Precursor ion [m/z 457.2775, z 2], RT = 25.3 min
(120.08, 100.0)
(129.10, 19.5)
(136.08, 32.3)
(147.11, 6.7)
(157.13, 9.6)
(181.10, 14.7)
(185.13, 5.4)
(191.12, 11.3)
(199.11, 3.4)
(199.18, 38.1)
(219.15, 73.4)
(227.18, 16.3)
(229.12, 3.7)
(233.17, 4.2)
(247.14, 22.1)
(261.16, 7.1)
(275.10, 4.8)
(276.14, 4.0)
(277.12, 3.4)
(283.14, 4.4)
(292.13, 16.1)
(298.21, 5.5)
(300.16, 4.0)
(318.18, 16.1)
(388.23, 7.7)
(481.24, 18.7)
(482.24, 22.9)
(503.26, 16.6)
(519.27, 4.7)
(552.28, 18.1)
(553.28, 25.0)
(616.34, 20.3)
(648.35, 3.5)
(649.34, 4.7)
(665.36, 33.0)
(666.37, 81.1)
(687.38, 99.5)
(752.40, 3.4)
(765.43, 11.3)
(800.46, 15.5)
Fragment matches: y3 +NVR = 388.23; y4 +D = 503.26; y5 +I = 616.34; y6 +A = 687.38; y7 +L = 800.46; b2 +LL = 227.18; b3 +A = 298.21; a2 = 199.18; internal AID = 300.16
Peptide call: LLAIDNVR
ID confidence: confident, 99%
Close rivals: none close
PTMs: none; Molecular formula: C40H72N12O12; Precursor error: +1.3 ppm; Explained intensity: 28%; Backbone bonds with an ion: 5 of 7; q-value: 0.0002; Measured neutral mass: 912.540 Da; Residues the ladder does not order: N6-R8
Probably mixed in: FVLAYGNK (2+), giving y1 = 147.11; b2 = 247.14; y2 = 261.16; y3 = 318.18; y4 = 481.24; y5 = 552.28; y6 = 665.36

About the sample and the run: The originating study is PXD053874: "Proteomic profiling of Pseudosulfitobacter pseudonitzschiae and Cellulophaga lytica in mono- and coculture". The study's record names Cellulophaga lytica and Pseudosulfitobacter pseudonitzschiae. Peptides were produced with trypsin as the protease. Instrument used: Orbitrap Exploris 480. Fragmentation used: HCD.